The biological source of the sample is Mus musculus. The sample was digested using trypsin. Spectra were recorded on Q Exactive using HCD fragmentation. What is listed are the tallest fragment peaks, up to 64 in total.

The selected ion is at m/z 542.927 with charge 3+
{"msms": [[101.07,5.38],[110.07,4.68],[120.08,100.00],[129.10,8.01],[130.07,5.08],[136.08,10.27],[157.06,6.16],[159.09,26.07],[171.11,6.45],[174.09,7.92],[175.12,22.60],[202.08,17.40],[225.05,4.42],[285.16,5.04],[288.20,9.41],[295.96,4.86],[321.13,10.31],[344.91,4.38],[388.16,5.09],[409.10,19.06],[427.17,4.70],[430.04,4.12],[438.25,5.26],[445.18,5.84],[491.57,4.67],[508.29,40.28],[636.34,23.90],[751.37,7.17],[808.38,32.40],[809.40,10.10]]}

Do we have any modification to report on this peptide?
No, none to report.

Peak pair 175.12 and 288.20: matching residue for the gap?
gap=113.08; residue=leucine or isoleucine (L/I); residue mass=113.08

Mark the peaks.
175.12: y1+, 288.20: y2+, 508.29: y4+, 636.34: y5+, 751.37: y6+, 808.38: y7+, 202.08: b2+, 388.16: b3+, 445.18: b4+, 427.17: b4-H2O+, 174.09: a2+, 171.11: GL internal, 285.16: GLN internal, 101.07: Q immonium, 120.08: F immonium, 136.08: Y immonium, 159.09: W immonium

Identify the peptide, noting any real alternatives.
  NSWGLNFGDQGYIR (confidence 99%)